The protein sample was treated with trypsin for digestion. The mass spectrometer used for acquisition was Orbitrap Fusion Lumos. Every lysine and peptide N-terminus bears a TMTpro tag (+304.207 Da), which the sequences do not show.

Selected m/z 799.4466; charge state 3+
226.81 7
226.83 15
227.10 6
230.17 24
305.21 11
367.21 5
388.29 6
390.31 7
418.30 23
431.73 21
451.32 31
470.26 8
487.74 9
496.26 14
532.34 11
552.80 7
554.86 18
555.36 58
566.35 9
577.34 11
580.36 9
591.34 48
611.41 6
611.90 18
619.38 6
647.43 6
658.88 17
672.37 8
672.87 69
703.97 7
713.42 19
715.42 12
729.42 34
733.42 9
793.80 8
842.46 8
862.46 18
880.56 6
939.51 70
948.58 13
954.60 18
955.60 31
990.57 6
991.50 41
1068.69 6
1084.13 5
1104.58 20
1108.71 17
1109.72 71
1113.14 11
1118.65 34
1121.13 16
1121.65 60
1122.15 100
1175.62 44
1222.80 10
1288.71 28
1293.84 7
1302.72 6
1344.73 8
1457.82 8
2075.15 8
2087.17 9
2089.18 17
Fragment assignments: 451.32: y1 | 566.35: y2 | 713.42: y3 | 842.46: y4 | 939.51: y5 | 470.26: y5^2+ | 591.34: b5^2+ | 1344.73: b6 | 672.87: b6^2+ | 1457.82: b7 | 729.42: b7^2+ | 305.21: cleaved tag
Sequence: KNNSEYIPEFDK, probability 99%
Monoisotopic mass: 2395.3205 Da
Precursor mass error: -1.1 ppm
Matched intensity: 25%
Bond coverage: 7 of 11
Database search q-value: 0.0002
Observed mass: 2395.318 Da
Probably mixed in: INSNEELALPKEK, 3+, precursor 799.81. Ions: 532.34: b2 | 580.36: y2 | 619.38: b3 | 733.42: b4 | 862.46: b5 | 991.50: b6 | 1104.58: b7 | 1109.72: y4 | 1175.62: b8 | 1222.80: y5 | 1288.71: b9 | 1293.84: y6